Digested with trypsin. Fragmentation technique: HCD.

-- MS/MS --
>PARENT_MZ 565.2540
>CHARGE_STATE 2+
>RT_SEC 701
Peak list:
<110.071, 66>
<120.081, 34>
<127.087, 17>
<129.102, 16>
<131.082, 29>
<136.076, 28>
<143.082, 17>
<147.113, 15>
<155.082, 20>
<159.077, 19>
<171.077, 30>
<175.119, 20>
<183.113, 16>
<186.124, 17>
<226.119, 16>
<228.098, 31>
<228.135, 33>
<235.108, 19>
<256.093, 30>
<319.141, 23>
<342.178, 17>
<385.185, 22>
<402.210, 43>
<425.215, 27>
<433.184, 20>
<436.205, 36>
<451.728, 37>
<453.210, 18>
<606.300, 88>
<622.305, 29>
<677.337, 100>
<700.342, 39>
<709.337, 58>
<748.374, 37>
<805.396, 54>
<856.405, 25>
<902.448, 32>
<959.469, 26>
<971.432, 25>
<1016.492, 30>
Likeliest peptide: ASDFSSVSSDK
ID confidence: 99%
Modifications: none
Molecular formula: C46H72N12O21
Mass error: -0.0 ppm
Intensity explained: 25%
Peaks accounted for:
  120.08 immonium F
  129.10 y1-H2O
  131.08 a2
  147.11 y1
  159.08 b2
  256.09 b3-H2O
  436.21 y4
  622.31 y6
  709.34 y7
  856.41 y8
  971.43 y9